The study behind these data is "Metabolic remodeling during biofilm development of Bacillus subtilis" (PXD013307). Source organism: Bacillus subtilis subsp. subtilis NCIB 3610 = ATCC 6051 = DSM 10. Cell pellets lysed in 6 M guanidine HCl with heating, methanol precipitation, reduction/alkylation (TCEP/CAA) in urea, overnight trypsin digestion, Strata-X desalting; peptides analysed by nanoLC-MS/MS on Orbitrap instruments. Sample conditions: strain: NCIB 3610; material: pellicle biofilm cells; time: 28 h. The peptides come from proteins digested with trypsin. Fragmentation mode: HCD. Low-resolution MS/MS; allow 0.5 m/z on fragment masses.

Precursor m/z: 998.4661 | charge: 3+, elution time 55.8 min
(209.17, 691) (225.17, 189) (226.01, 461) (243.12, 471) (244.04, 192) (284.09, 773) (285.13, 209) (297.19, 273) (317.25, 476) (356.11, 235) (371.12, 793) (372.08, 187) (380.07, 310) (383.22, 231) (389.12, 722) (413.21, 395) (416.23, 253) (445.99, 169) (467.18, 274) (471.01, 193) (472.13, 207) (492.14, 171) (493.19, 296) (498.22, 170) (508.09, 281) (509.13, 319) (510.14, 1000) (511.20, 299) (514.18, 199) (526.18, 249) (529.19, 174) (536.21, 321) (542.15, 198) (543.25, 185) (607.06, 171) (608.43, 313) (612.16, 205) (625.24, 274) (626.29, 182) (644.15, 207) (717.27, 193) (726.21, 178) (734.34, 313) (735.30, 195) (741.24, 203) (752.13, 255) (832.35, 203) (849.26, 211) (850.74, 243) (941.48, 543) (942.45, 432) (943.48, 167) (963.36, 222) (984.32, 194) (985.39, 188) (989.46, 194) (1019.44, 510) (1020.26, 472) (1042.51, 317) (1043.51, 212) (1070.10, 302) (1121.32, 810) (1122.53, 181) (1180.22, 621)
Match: DSWFVGYTPQYTAAVWTGMGENEAGKK
Conf.: 90%
Modifications: none
Elemental formula: C136H193N33O42S
Share of listed intensity explained: 25%
Cleavages seen: 8 of 26
Protein: Penicillin-binding protein 1A/1B (ponA, P39793)
Residues: 596-622
Order taken from the database: D1-W3, G6-Y7, P9-W16, T17-G18, G20-K27
Fragment assignments: 371.12: b(3)-H2O; 372.08: b(3)-H2O isotope; 389.12: b(3); 508.09: a(4); 514.18: y(5)-H2O; 536.21: b(4); 832.35: y(8); 963.36: y(9); 1019.44: y(19)++; 1070.10: y(20)++; 1121.32: y(11); 1180.22: y(22)++